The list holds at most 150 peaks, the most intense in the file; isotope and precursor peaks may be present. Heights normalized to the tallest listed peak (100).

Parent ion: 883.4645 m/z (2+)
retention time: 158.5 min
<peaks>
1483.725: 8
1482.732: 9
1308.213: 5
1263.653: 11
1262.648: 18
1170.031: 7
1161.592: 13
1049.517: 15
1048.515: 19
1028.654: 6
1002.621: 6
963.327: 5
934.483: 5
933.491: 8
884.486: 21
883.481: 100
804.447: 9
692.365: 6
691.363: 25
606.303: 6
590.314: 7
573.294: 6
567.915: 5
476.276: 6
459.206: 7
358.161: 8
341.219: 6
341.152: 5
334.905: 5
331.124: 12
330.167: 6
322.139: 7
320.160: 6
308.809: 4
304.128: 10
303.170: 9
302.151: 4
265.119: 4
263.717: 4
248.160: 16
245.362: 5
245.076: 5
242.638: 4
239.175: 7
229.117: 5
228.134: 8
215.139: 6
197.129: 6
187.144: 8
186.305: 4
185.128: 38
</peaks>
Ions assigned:
y2 248.16
y4 476.28
y5 590.31
y6 691.36
y7 804.45
y8 933.49
y9 1048.52
y10 1161.59
y11 1262.65
y13 1482.73
b2 185.13
b4 341.22
int. TL-CO 187.14
int. TL-H2O 197.13
int. TL 215.14
int. AVG 228.13
int. LD 229.12
int. DE 245.08
int. YT 265.12
int. GYT-H2O 304.13
int. VGY 320.16
int. GYT 322.14
int. TLD 330.17
int. TND 331.12
int. LDE 358.16
int. TLDE 459.21
y6 13C 692.37
y9 13C 1049.52
y11 13C 1263.65
y13 13C 1483.73
Leading candidate: LAVGYTLDEITNDITK (prob. 99%)
Modified residues: none
Chemical formula: C78H128N18O28
Calculated monoisotopic mass: 1764.9145 Da
Share of listed intensity explained: 58%
Order not shown by the fragments: L1-A2, D13-I14, T15-K16

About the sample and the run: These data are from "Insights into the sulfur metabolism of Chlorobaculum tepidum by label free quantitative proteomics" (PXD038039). Biological source: Chlorobaculum tepidum TLS. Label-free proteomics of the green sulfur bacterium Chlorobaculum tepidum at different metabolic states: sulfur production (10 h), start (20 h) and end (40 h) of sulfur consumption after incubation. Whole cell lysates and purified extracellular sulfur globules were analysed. Digestion of the proteins employed trypsin. The data were collected using HCD fragmentation.